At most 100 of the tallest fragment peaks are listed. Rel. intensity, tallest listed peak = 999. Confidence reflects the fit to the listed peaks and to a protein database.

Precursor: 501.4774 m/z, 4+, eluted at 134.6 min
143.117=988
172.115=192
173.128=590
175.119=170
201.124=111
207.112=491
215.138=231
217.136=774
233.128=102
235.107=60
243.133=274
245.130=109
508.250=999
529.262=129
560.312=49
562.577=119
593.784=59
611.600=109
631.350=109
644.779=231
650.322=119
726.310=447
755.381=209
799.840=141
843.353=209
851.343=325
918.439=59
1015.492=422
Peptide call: GLFSFYKDGHGEC[Carbamidomethyl]C[Carbamidomethyl]GIR [99%]
Mods: carbamidomethylation on C13 and carbamidomethylation on C14
Precursor mass error: -1.0 ppm
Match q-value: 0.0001
Protein match: Adenosine 5'-phosphosulfate reductase (cysH, Q88KG2)
Protein positions: 104-120
Protein's organism: Pseudomonas putida
Residues the ladder does not order: G1-L2, K7-G9, G11-I16
Assignments: b9 2+ 508.25; a2 143.12; FS-CO internal 207.11; y12 2+ 726.31; b9 1015.49; y7 851.34; y11 2+ 644.78; y14 2+ 843.35; y1 175.12; y13 2+ 799.84; y14 3+ 562.58; y15 3+ 611.60; FS internal 235.11

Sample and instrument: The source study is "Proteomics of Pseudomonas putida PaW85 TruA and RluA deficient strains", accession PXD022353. This sample is of Pseudomonas putida KT2440 origin. The sample: strain: PaW85 (KT2440 isogenic); material: whole cells; genotype: rluA deletion; medium: M9 glucose + casamino acids; time: mid-log phase. The protein sample was treated with trypsin for digestion. The peptides were measured on LTQ Orbitrap XL.